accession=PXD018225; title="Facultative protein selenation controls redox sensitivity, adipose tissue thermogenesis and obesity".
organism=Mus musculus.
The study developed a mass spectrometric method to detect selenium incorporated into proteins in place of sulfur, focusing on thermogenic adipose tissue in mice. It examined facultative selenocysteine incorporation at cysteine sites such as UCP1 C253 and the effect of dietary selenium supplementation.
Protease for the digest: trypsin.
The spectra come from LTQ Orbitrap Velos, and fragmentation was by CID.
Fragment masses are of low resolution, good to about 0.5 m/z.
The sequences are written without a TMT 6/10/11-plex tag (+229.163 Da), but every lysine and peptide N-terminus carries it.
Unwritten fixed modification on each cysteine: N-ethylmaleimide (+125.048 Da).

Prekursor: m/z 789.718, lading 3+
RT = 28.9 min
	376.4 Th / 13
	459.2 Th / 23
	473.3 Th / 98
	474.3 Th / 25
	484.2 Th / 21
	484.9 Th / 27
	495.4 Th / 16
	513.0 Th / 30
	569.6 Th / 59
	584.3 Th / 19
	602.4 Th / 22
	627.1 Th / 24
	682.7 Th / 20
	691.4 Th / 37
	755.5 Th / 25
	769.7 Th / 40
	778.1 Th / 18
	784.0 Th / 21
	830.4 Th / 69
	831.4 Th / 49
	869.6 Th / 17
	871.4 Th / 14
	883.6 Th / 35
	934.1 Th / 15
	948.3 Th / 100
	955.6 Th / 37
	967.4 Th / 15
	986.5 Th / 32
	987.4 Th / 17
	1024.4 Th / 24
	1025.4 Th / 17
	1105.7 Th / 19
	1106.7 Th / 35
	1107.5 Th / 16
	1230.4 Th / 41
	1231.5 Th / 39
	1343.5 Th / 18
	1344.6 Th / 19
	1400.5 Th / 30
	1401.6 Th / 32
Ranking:
  NN[+0.9840]GQNLDEDLGHCEPK - likely, 65%
  N[+0.9840]NGQNLDEDLGHCEPK - unlikely, 15%
  NNGQN[+0.9840]LDEDLGHCEPK - unlikely, 5%
  NNGQ[+0.9840]NLDEDLGHCEPK - unlikely, 5%
Protein: GrpE protein homolog 1, mitochondrial (Grpel1, Q99LP6)
Position in protein: 35-50
Measured neutral mass: 2366.132 Da
Fragment ions for the first candidate:
948.3 b14++
473.3 y2+
830.4 y4+
569.6 y7++ or y12-H2O+++
1230.4 b9+
769.7 b12++
1231.5 b9+ 13C
691.4 y9++
883.6 b13++
1401.6 b11+ 13C
986.5 b7+
513.0 y6++
1400.5 b11+
474.3 y2+ 13C
1024.4 y6+
627.1 y8++
459.2 b2+
602.4 y3+
484.2 y5++
784.0 p-H2O+++
1344.6 b10+ 13C
584.3 y3-H2O+
1343.5 b10+
1025.4 y6+ 13C
987.4 b7+ 13C
967.4 y5+
871.4 b6+
376.4 y1+